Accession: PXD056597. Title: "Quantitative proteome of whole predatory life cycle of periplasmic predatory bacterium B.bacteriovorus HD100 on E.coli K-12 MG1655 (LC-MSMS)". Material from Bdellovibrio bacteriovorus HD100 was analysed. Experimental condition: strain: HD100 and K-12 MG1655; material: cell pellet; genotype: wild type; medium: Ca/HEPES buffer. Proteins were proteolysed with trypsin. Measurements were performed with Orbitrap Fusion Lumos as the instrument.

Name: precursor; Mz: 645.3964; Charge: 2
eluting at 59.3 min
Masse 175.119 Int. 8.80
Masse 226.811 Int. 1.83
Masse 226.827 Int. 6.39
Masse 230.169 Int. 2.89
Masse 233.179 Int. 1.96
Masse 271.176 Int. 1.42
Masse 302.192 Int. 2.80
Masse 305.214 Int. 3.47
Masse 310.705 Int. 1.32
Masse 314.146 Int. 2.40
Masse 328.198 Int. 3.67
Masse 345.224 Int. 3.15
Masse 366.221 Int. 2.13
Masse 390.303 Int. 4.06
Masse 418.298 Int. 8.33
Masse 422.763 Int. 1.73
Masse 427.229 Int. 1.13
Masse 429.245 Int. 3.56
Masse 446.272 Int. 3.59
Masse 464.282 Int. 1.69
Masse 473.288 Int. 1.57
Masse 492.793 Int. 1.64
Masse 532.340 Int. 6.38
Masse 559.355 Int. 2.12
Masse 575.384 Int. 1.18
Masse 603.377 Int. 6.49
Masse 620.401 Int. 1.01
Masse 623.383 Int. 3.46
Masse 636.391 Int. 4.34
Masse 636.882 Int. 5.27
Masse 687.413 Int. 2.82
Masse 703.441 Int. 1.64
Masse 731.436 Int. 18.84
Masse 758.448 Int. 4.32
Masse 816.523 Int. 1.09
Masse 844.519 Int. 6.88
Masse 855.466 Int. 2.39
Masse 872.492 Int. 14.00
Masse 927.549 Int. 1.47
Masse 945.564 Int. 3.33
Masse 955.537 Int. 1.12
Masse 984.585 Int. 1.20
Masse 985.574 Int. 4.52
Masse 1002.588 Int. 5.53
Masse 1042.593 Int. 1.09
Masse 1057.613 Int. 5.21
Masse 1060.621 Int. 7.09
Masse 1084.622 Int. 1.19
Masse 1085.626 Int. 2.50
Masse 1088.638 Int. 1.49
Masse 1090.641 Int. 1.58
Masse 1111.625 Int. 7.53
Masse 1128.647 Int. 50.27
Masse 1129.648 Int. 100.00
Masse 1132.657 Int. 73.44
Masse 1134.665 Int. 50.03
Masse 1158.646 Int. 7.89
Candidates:
#1 [+304.2071]-LNAQITGIR (99%)
Calculated mass: 1288.7788 Da
Precursor error: -0.4 ppm
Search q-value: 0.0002
Protein match: Acetylornithine/succinyldiaminopimelate aminotransferase (argD, Q6MRF9)
Residues: 29-37
Organism: Bdellovibrio bacteriovorus
Neutral mass: 1288.778 Da
Order not shown by the fragments: none
Peak labels:
175.119 y_1
271.176 y_2-NH3
305.214 intact tag
314.146 int. NAQ
328.198 y_3-NH3
345.224 y_3
390.303 a_1
418.298 b_1
427.229 int. NAQI
429.245 y_4-NH3
446.272 y_4
532.340 b_2
559.355 y_5
575.384 a_3
603.377 b_3
636.391 precursor-H2O(2+)
636.882 precursor-NH3(2+)
687.413 y_6
703.441 a_4
731.436 b_4
758.448 y_7
816.523 a_5
844.519 b_5
855.466 y_8-NH3
872.492 y_8
927.549 b_6-H2O
945.564 b_6
984.585 b_7-H2O
1002.588 b_7